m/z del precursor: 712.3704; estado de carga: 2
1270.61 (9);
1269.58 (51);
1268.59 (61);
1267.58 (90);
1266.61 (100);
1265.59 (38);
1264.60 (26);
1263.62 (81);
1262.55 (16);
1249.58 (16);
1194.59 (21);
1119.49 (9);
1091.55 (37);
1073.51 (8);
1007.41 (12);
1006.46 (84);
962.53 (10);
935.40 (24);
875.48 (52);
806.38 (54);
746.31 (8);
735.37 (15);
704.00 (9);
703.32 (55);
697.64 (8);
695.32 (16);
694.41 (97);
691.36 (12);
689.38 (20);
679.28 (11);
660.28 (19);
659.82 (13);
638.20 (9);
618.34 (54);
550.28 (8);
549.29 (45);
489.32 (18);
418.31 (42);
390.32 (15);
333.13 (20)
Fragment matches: y3 at 333.13, a1 at 390.32, b1 at 418.31, b2 at 489.32, y5 at 549.29, y5 iso1 at 550.28, b3 at 618.34, y6-H2O at 660.28, b4 at 689.38, p-H2O 2+ at 703.32, y7 at 735.37, b5 at 746.31, y8 at 806.38, b6 at 875.48, y9 at 935.40, b7 at 962.53, y10 at 1006.46, y10 iso1 at 1007.41, b8-H2O at 1073.51, b8 at 1091.55, b10 at 1249.58
Peptide: (+304.21)-LAEAGESESAR
Estimated confidence: 0.99
Mods: a TMTpro tag on the N-terminus; Mass error: -0.9 ppm; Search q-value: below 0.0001; From protein: Signal transduction response regulator / Disease resistance domain-containing protein (KY5_3759, A0A291QBB7); Location: 592-602; Protein's organism: Streptomyces formicae; Observed mass: 1422.726 Da

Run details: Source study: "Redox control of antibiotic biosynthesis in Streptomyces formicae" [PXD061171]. Source species: Streptomyces formicae. The sample: material: whole-cell biomass; medium: SFM agar; time: 5 days growth. The digestion used trypsin. For these measurements the instrument was Orbitrap Eclipse and fragmentation was done by CID. Fragment tolerance: 0.5 m/z.